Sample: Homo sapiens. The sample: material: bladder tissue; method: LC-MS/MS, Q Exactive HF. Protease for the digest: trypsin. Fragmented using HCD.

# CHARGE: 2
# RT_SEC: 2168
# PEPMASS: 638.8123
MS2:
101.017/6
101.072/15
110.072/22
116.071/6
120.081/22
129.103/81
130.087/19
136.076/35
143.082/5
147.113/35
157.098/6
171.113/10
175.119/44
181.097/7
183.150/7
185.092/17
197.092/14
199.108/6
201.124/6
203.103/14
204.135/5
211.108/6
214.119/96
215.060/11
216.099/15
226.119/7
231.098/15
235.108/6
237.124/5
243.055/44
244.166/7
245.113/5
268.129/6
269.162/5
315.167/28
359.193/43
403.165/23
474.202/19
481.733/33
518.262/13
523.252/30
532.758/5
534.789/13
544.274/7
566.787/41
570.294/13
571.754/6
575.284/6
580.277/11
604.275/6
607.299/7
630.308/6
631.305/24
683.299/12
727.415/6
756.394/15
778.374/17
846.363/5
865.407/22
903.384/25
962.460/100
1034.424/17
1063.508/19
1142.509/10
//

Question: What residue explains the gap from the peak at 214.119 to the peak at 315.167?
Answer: Delta = 101.048; match: threonine (T) (residue mass 101.048).

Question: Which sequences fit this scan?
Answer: VNTPSFSGQPDK 0.99

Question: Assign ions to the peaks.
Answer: 101.072 imm Q; 120.081 imm F; 129.103 y1-H2O; 130.087 y1-NH3; 147.113 y1; 157.098 int. PS-CO; 171.113 int. TP-CO; 181.097 int. TP-H2O; 185.092 int. PS; 197.092 b2-NH3; 199.108 int. TP; 214.119 b2; 216.099 int. NT; 226.119 int. QP; 235.108 int. SF; 245.113 y2-NH3; 315.167 b3; 359.193 y3; 481.733 y9^2; 523.252 y10-H2O^2; 544.274 y5; 580.277 y11-H2O^2; 604.275 int. PSFSGQ; 631.305 y6; 778.374 y7; 865.407 y8; 962.460 y9; 1063.508 y10